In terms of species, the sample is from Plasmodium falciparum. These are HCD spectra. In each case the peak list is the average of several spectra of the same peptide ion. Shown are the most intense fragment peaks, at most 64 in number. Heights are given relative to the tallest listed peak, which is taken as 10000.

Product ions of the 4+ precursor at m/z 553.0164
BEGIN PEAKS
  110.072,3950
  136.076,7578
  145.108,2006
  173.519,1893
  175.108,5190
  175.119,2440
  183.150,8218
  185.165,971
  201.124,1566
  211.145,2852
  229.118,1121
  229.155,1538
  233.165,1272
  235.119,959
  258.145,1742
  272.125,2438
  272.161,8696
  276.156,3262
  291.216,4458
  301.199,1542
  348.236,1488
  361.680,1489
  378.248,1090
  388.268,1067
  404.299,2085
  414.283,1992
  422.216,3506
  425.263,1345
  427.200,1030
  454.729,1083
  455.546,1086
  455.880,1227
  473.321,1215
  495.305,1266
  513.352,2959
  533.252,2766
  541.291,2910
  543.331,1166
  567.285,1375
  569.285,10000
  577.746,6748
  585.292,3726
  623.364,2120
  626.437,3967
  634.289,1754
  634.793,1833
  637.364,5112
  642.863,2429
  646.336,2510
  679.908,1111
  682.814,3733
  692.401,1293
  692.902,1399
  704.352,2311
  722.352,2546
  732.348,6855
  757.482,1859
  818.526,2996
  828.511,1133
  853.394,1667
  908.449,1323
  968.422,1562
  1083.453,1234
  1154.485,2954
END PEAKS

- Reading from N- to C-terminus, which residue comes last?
  Arginine, symbol R.

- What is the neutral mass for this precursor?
  It comes to 2208.036 Da, via (m/z − 1.00728) × 4.

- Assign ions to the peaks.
  175.119 y1, 425.263 y3, 585.292 y4, 722.352 y5, 361.680 y5++, 853.394 y6, 427.200 y6++, 968.422 y7, 1083.453 y8, 1154.485 y9, 577.746 y9++, 634.289 y10++, 682.814 y11++, 455.546 y11+++, 422.216 b2, 569.285 b3, 732.348 b4, 567.285 y4-H2O, 541.291 a3, 704.352 a4, 183.150 IP-CO internal, 211.145 IP internal, 110.072 H immonium, 136.076 Y immonium, 145.108 tag ion, 455.880 y11+++ isotope, 634.793 y10++ isotope

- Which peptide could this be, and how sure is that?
  (itraq4)-NYFYIPIADDMHC(cam)HLR [secure]

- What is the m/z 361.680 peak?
  The ion at m/z 361.680 is y5++, corresponding to the last 5 residues (HCHLR), charge 2+.

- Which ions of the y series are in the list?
  y1, y3, y4, y5, y6, y7, y8, y9, y10 and y11.